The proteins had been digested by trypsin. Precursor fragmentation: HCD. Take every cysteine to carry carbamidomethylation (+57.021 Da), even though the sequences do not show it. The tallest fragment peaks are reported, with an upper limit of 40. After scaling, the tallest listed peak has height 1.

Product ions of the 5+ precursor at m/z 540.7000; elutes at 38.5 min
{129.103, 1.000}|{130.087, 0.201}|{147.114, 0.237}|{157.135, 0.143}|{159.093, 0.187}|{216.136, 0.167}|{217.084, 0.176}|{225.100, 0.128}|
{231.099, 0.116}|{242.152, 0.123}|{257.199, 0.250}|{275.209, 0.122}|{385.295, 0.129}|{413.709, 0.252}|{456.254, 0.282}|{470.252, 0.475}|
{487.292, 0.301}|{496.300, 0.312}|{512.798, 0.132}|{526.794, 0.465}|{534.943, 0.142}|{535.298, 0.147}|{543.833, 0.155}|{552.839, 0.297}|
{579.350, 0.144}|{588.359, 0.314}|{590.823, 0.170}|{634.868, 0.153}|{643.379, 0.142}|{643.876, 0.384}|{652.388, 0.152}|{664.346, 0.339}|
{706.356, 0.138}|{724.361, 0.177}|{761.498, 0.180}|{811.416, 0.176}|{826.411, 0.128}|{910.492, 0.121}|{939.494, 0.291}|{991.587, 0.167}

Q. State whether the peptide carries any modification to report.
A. No, there is none to report.

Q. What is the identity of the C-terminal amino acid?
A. Lysine, written K.

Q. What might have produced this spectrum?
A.
  SKESVSHAILQTDQALTETEKKKK, secure, 99%

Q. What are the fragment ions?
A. 129.103 is y1-H2O, 130.087 is y1-NH3, 147.114 is y1, 216.136 is b2, 217.084 is ES internal, 225.100 is SH internal, 231.099 is TE internal, 242.152 is LQ internal, 257.199 is y2-H2O, 275.209 is y2, 385.295 is y3-H2O, 413.709 is b8++, 470.252 is b9++, 487.292 is y8-H2O++, 496.300 is y8++, 526.794 is b10++, 543.833 is y9-H2O++, 552.839 is y9++, 579.350 is y10-H2O++, 588.359 is y10++, 590.823 is b11++, 643.379 is y11-H2O++, 643.876 is y11-NH3++, 652.388 is y11++, 761.498 is y6, 826.411 is b8, 939.494 is b9, 991.587 is y8

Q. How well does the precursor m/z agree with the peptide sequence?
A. The theoretical value, m/z 540.6973, yields a relative error of +5.0 ppm.

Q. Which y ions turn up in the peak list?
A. y1, y2, y6, y8, y9, y10 and y11.